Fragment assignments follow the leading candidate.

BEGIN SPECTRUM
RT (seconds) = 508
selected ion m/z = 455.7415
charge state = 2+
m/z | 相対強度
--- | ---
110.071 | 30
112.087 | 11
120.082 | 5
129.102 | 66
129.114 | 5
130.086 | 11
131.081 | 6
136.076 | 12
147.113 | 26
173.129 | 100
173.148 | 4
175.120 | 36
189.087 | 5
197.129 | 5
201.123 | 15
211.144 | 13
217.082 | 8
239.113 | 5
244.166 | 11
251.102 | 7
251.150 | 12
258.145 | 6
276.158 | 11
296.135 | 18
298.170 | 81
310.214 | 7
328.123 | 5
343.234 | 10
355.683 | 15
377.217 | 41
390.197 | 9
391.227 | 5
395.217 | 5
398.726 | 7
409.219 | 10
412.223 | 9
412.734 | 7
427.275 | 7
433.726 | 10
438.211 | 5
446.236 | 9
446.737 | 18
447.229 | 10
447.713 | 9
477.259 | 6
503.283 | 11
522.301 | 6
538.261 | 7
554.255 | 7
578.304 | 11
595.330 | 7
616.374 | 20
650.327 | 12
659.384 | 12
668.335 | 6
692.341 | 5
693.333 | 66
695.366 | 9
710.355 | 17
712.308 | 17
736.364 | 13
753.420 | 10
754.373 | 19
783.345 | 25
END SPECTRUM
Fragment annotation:
immonium R-NH3	112.087
immonium R	129.114
immonium Y	136.076
a2	173.129
y1	175.120
int DT-CO	189.087
b2	201.123
int DT	217.082
y4++	298.170
y5++	355.683
y6++	412.223
precursor-H2O++	446.737
precursor-NH3++	447.229
y3-NH3	477.259
y4-NH3	578.304
y4	595.330
y5-H2O	692.341
y5-NH3	693.333
y5	710.355
b6	736.364
Rank 1: SIDTYRR
Estimated confidence: 85%
Alternative assignments: none
Calculated mass: 909.4668 Da; Error: +1.8 ppm; Backbone bonds with an ion: 4 of 6; Organism: Cellulophaga lytica; Neutral mass: 909.468 Da
Probably co-isolated: SAHLINEK [z=2] - y1 147.113, y2 276.158, b3 296.135, y3 390.197, b4 409.219, y4 503.283, b5 522.301, y6 753.420

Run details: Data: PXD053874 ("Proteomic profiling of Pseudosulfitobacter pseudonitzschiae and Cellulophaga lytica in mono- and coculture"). The study covers Cellulophaga lytica and Pseudosulfitobacter pseudonitzschiae. The enzyme used for digestion was trypsin. Acquired on Orbitrap Exploris 480 with HCD.